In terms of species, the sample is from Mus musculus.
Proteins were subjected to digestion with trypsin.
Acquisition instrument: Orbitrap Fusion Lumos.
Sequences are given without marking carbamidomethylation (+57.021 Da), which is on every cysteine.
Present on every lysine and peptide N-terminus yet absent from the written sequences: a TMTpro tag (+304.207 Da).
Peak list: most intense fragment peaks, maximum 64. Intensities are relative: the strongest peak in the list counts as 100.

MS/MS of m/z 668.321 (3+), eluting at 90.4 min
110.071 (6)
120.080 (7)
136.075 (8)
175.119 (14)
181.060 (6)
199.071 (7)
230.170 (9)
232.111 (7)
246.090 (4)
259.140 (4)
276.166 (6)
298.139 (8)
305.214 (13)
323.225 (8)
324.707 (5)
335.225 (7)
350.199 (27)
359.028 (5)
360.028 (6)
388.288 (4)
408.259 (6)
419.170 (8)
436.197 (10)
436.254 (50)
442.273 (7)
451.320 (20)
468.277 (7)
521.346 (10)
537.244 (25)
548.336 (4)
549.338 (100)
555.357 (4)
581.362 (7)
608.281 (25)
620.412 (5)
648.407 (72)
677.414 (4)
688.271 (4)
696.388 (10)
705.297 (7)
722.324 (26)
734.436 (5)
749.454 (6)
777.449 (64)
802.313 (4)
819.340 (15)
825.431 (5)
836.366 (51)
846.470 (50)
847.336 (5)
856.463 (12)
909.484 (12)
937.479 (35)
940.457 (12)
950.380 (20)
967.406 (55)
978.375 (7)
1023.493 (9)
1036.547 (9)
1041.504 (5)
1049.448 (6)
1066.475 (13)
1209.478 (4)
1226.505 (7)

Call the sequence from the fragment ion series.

The precursor's neutral mass is 2001.941 Da, given m/z 668.321 and charge 3+.

y ladder, read from the C-terminal end, beginning with water plus a proton (19.018):
y1 175.119: +156.101 = R
y2 276.166: +101.047 = T
y3 436.197: +160.031 = C(+57.02)
y4 537.244: +101.047 = T
y5 608.281: +71.037 = A
y6 722.324: +114.043 = N
y7 836.366: +114.042 = N
y8 967.406: +131.040 = M
y9 1066.475: +99.069 = V
y10 1226.505: +160.030 = C(+57.02)
How far from the last y ion to MH+? 776.44 = an unassigned stretch

b series, N-terminal end first, starting from the mass of a proton (1.007):
b1 436.254: +435.247 = M with the terminal +304.21
b2 549.338: +113.084 = L/I
b3 648.407: +99.069 = V
b4 777.449: +129.042 = E
b5 937.479: +160.030 = C(+57.02)
b6 1036.547: +99.068 = V

The matched peptide reads MIVECVMNNATCTR and has a calculated mass of 2001.943 Da. The masses do not tell L from I, so that choice is not read from the ladders.

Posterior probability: 99%
Fragment assignments: y1+ (175.119) | int MN (246.090) | y2-NH3+ (259.140) | y2+ (276.166) | whole tag (305.214) | a1+ (408.259) | y3-NH3+ (419.170) | y3+ (436.197) | b1+ (436.254) | a2+ (521.346) | y4+ (537.244) | b2+ (549.338) | y5+ (608.281) | a3+ (620.412) | b3+ (648.407) | y6-NH3+ (705.297) | y6+ (722.324) | a4+ (749.454) | b4+ (777.449) | y7-NH3+ (819.340) | y7+ (836.366) | a5+ (909.484) | b5+ (937.479) | y8-NH3+ (950.380) | y8+ (967.406) | b6+ (1036.547) | y9-NH3+ (1049.448) | y9+ (1066.475) | y10-NH3+ (1209.478) | y10+ (1226.505)